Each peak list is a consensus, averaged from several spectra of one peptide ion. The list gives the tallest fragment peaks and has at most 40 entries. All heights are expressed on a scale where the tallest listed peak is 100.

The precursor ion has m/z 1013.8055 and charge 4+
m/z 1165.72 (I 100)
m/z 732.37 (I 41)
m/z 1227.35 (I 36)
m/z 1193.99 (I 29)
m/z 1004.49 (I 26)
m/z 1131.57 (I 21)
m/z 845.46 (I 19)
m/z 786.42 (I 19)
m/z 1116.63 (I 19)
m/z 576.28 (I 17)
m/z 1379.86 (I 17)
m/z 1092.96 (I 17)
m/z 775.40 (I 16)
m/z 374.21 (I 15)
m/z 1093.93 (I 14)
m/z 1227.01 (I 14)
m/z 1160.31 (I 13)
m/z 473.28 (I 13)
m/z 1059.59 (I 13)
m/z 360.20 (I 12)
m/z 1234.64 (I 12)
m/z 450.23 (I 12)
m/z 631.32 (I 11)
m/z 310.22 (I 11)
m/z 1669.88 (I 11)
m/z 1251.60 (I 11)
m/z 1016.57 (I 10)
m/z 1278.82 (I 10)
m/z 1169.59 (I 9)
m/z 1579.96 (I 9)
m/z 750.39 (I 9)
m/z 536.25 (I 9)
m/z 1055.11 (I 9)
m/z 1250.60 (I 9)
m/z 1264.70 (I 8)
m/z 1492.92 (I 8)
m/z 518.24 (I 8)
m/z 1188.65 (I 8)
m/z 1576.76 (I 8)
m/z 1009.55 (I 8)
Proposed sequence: YPIVTMATQAAELALALADNRPLPEITNVFSPTLVRR [90%]
Monoisotopic mass: 4051.1929 Da | Explained intensity: 31% | From protein: HTH-type transcriptional regulator GalR (galR, P03024) | Location: 290-326
Marked peaks: y34(3+) isotope at 1227.35; y33(3+) at 1193.99; y31(3+) at 1116.63; y30(3+) at 1092.96; b3 at 374.21; y34(3+) at 1227.01; y32(3+) at 1160.31; b4 at 473.28; int. PIV at 310.22; y28(3+) at 1016.57; y18(2+) at 1055.11; y35(3+) at 1264.70; parent-NH3(4+) at 1009.55

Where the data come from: The sample was taken from Escherichia coli. Which fragmentation method? HCD.